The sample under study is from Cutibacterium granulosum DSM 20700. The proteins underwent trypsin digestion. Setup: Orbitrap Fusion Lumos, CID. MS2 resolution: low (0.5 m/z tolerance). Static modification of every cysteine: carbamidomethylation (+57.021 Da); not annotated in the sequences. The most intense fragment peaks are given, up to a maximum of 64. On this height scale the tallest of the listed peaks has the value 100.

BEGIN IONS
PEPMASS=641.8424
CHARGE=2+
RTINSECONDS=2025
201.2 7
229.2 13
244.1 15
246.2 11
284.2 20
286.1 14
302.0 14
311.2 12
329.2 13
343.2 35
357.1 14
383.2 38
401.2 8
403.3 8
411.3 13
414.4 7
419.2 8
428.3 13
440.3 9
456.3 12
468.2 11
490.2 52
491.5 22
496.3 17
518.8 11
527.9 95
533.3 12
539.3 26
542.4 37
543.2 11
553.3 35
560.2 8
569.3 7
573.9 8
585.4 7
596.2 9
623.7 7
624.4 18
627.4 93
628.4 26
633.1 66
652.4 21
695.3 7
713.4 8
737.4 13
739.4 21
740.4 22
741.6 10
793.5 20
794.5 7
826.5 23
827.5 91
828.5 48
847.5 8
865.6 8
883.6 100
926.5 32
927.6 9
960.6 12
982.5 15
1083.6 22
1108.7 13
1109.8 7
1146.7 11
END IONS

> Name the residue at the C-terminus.
Arginine (R)

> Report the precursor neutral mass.
(m/z − 1.00728) × 2 = 1281.670 Da.

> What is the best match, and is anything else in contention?
- LDGAVSIHSVER [confident, 99%]

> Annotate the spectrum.
201.2 [a2]; 229.2 [b2]; 286.1 [b3]; 329.2 [a4]; 357.1 [b4]; 403.3 [y3]; 414.4 [y7 2+]; 428.3 [a5]; 456.3 [b5]; 490.2 [y4]; 527.9 [y10 2+]; 585.4 [y11 2+]; 627.4 [y5]; 628.4 [y5 iso1]; 633.1 [precursor-H2O 2+]; 740.4 [y6]; 741.6 [y6 iso1]; 793.5 [b8]; 794.5 [b8 iso1]; 827.5 [y7]; 828.5 [y7 iso1]; 926.5 [y8]; 927.6 [y8 iso1]; 1108.7 [b11]; 1109.8 [b11 iso1]

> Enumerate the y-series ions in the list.
y3, y4, y5, y6, y7, y8, y10 and y11.